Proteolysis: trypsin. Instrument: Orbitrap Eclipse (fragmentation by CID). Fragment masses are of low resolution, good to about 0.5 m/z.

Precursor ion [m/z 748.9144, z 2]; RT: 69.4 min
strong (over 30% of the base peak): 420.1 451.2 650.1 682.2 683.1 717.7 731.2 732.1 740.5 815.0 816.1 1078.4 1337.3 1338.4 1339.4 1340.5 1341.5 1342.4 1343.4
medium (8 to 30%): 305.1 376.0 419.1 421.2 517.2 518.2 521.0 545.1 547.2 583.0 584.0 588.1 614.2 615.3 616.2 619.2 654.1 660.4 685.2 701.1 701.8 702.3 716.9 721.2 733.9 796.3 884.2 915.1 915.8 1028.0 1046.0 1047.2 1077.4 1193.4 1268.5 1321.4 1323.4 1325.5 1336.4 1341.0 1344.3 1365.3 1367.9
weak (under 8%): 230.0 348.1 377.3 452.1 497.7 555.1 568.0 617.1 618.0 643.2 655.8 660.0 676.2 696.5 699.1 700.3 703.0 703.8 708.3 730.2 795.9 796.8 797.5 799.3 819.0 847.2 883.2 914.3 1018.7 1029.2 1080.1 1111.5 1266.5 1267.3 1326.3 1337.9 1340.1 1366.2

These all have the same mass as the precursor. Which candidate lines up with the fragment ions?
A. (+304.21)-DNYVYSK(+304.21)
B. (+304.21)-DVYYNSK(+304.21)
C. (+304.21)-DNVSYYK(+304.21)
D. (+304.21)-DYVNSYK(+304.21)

The peptide is (+304.21)-DYVNSYK(+304.21) (D).

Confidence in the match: very strong, 99%
Assignments: 420.1: b1 | 421.2: b1 M+1 | 451.2: y1 | 452.1: y1 M+1 | 555.1: a2 | 583.0: b2 | 584.0: b2 M+1 | 614.2: y2 | 654.1: a3 | 682.2: b3 | 701.1: y3 | 796.3: b4 | 815.0: y4 | 883.2: b5 | 914.3: y5 | 1077.4: y6